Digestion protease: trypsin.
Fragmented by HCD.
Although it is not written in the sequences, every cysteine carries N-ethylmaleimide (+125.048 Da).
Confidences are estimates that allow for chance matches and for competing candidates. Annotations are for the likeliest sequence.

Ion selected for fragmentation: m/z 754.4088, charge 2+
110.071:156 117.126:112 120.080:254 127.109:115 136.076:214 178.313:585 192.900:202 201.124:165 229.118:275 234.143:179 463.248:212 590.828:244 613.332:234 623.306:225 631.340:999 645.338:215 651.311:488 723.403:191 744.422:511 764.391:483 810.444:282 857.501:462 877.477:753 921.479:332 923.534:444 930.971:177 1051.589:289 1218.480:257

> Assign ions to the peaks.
{"234.14": "y2 +SK", "463.25": "y4 +TQ", "631.34": "y6 +PA", "744.42": "y7 +L", "857.50": "y8 +L", "1051.59": "y10 +GH", "590.83": "y11 2+ +Q[+0.9840]", "229.12": "b2 +LD", "651.31": "b6", "764.39": "b7 +L", "877.48": "b8 +L", "613.33": "y6-H2O", "201.12": "a2", "110.07": "imm(H)"}

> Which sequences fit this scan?
LDVQ[+0.9840]GHLLPATQSK (0.98)

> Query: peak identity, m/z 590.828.
m/z 590.828, ion y11 2+, the last 11 residues (QGHLLPATQSK), charge 2+.

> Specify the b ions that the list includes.
b2, b6, b7 and b8.

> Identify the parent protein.
Voltage-dependent ion-selective channel (Rt10032_c13g4990, A0A511KKS7, Rhodotorula toruloides), residues 112 to 125 (shared; other genes: 2).

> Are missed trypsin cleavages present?
Missed sites: 0.